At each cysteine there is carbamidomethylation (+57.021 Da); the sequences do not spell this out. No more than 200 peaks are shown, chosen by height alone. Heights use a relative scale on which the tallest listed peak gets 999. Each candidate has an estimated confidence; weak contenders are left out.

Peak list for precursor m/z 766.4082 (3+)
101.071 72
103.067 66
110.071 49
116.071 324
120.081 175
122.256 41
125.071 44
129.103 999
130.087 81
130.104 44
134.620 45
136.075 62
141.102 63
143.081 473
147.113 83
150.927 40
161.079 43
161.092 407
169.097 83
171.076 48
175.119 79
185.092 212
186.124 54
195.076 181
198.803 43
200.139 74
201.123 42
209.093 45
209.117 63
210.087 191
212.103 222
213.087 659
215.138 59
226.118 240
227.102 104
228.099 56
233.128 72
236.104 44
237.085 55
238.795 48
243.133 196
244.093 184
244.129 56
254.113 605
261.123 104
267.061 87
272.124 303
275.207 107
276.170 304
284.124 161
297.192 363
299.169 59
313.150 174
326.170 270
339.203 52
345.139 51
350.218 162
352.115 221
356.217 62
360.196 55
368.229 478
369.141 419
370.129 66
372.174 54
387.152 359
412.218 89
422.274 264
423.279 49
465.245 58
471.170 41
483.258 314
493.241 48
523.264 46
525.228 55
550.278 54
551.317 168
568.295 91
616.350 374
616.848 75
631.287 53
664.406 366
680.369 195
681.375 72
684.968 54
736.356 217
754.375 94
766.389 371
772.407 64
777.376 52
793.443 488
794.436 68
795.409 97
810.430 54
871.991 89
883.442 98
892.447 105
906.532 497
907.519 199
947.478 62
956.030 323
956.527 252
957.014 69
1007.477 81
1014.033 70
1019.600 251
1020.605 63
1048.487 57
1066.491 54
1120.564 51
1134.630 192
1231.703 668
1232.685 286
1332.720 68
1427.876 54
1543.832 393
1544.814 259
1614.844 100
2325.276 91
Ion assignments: 101.071 is Q immonium | 116.071 is a1 | 120.081 is F immonium | 129.103 is y1-H2O | 130.087 is y1-NH3 | 130.104 is y1-H2O 13C | 141.102 is int(PA-CO) | 147.113 is y1 | 169.097 is int(PA) | 185.092 is int(DP-CO) | 200.139 is int(AK) | 212.103 is int(PN) | 213.087 is int(DP) | 215.138 is int(LE-CO) | 243.133 is int(LE) | 244.093 is int(QD) | 244.129 is a2 | 254.113 is b2-H2O | 272.124 is b2 | 275.207 is y2 | 276.170 is int(FK) | 284.124 is int(DPA) | 297.192 is int(PAK) | 313.150 is int(PNT) | 326.170 is int(PDI) | 356.217 is int(ILE) | 368.229 is int(PAKA) | 369.141 is b3-H2O | 370.129 is b3-NH3 | 372.174 is int(EIE) | 387.152 is b3 | 412.218 is int(DPAK) | 422.274 is y3 | 423.279 is y3 13C | 525.228 is int(PNTPD) | 551.317 is y4 | 568.295 is int(PDILE) | 616.350 is y10²⁺ | 616.848 is y10²⁺ 13C | 631.287 is b12-NH3²⁺ | 664.406 is y5 | 681.375 is int(PDILEI) | 736.356 is b7-H2O | 754.375 is b7 | 772.407 is y13²⁺ | 793.443 is y6 | 871.991 is y15²⁺ | 906.532 is y7 | 907.519 is y16²⁺ | 956.030 is y17²⁺ | 956.527 is y17²⁺ 13C | 1019.600 is y8 | 1020.605 is y8 13C | 1048.487 is b10-H2O | 1134.630 is y9 | 1231.703 is y10 | 1332.720 is y11 | 1543.832 is y13 | 1614.844 is y14
Candidate: [Acetyl]-TQDPAKAPNTPDILEIEFKK
Conf.: probable, 90%
Modified residues: acetylation on the N-terminus | Error: +3.3 ppm | Explained intensity: 68% | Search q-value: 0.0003 | Measured neutral mass: 2296.203 Da | Residues the ladder does not order: T1-Q2, P8-N9

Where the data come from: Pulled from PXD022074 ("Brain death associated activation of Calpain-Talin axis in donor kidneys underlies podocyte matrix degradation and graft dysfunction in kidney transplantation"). Sample source (organism): Homo sapiens. The study asks whether proteolytic degradation of podocyte cytoskeletal proteins in kidneys donated after brain death relates to post-transplant graft dysfunction. Pooled donor kidney biopsies from suboptimal and good outcome groups were separated by SDS-PAGE, and gel lanes were cut into slices for protein topography and migration analysis (PROTOMAP). Each pool was run in two aliquot lanes. Sample conditions: run type: fraction series; material: kidney cortex biopsy, pooled; fraction: gel slice 14. The digesting enzyme was trypsin. Instrument used: Q Exactive HF.